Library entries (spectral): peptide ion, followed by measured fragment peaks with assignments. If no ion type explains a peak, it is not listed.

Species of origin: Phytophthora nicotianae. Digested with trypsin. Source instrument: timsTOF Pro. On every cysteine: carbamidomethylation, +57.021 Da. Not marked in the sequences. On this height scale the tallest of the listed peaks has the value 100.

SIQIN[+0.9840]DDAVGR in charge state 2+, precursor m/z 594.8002
232.143 2.9% = y(2) / 329.184 18.0% = b(3) / 402.247 8.6% = y(4) / 442.270 4.1% = b(4) / 517.275 11.1% = y(5) / 542.772 2.0% = y(10)-NH3 2+ / 614.291 1.1% = y(6)-H2O / 632.302 19.6% = y(6)
747.331 92.2% = y(7) / 787.352 1.4% = b(7) / 840.371 1.8% = b(8)-H2O / 843.394 2.4% = y(8)-NH3 / 860.415 95.6% = y(8) / 970.468 55.1% = y(9)-H2O / 971.451 21.8% = y(9)-NH3 / 988.475 100.0% = y(9)
How sure: very high

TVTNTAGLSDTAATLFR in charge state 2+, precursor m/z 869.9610
317.149 1.6% = int(TNT) / 398.200 2.3% = b(4)-H2O / 416.215 2.3% = b(4) / 435.274 3.8% = y(3) / 499.256 5.4% = b(5)-H2O / 517.263 5.7% = b(5) / 536.326 3.3% = y(4) / 570.292 5.8% = b(6)-H2O
588.300 6.8% = b(6) / 607.359 5.1% = y(5) / 645.328 2.7% = b(7) / 678.396 4.5% = y(6) / 710.869 1.4% = y(14)-NH3 2+ / 758.407 9.0% = b(8) / 779.446 4.6% = y(7) / 845.447 1.8% = b(9)
894.477 7.1% = y(8) / 960.473 1.5% = b(10) / 981.506 32.8% = y(9) / 1094.582 4.9% = y(10) / 1114.539 1.7% = b(12)-H2O / 1151.611 25.0% = y(11) / 1222.647 14.5% = y(12) / 1323.698 4.0% = y(13)
1520.763 6.3% = y(15)-H2O / 1538.780 32.6% = y(15) / 1738.902 100.0% = parent
How sure: very high